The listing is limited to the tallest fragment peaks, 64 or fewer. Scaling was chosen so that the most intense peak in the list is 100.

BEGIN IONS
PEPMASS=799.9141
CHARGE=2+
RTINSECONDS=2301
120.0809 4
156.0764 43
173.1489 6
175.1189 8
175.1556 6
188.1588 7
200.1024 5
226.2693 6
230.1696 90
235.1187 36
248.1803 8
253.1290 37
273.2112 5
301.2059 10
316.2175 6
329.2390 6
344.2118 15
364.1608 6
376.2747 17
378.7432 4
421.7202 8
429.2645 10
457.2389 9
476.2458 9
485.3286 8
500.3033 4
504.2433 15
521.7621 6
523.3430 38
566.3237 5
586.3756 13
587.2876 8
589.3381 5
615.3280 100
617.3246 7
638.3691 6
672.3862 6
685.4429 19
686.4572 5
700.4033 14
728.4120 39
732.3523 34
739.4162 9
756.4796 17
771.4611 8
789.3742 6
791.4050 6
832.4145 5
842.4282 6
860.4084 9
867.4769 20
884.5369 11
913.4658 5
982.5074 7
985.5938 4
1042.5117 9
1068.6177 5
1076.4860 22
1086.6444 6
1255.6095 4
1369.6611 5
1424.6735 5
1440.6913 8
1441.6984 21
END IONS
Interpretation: [TMT6plex]-NC[Carbamidomethyl]LDGATDFK[TMT6plex]
Chance of being right: 99%
Calculated monoisotopic mass: 1597.8176 Da; Mass error: -2.5 ppm; Explained intensity: 37%; Cleavages seen: 9 of 9; Species: Homo sapiens; Precursor neutral mass: 1597.814 Da
Fragment matches:
376.2747  y1
523.3430  y2
638.3691  y3
739.4162  y4
867.4769  y6
982.5074  y7
1255.6095  y9
344.2118  b1
504.2433  b2
617.3246  b3
732.3523  b4
789.3742  b5
860.4084  b6
1076.4860  b8
316.2175  a1
476.2458  a2
832.4145  a6
791.4050  precursor-NH3^2
120.0809  imm. F
230.1696  intact tag

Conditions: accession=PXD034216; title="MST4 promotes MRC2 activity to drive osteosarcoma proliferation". Sample from Homo sapiens. The sample: strain: SaOS-2; material: osteosarcoma cells; tmt mix: MST4 overexpression and empty vector control, three replicates each. The peptides come from proteins digested with trypsin. Instrument: Orbitrap Fusion; fragmentation: HCD.